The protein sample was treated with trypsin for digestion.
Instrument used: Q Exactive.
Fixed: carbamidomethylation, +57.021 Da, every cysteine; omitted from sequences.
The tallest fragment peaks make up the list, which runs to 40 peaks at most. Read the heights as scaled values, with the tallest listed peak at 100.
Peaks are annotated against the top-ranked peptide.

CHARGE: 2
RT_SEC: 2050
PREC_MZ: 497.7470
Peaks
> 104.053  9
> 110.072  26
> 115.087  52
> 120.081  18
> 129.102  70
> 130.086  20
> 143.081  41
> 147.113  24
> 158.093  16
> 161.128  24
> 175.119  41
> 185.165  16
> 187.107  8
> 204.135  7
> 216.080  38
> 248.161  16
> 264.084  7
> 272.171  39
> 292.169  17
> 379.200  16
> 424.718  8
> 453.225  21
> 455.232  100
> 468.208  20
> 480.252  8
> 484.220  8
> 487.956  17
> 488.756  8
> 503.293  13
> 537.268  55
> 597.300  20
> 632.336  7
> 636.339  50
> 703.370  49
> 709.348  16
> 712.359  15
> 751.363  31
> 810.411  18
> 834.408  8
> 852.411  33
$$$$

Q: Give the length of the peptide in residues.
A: 10 residues long.

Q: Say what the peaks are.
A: 147.113 y_1 +K, 248.161 y_2 +T, 379.200 y_3 +M, 480.252 y_4 +T, 537.268 y_5 +G, 636.339 y_6 +V, 751.363 y_7 +D, 852.411 y_8 +T, 143.081 b_2 +AA, 129.102 y_1-H2O, 130.086 y_1-NH3, 834.408 y_8-H2O, 453.225 y_9-H2O++, 115.087 a_2, 104.053 imm(M)

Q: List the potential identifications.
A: AATDVGTMTK [secure]

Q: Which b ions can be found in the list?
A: b2.

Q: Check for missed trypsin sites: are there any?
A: No, none.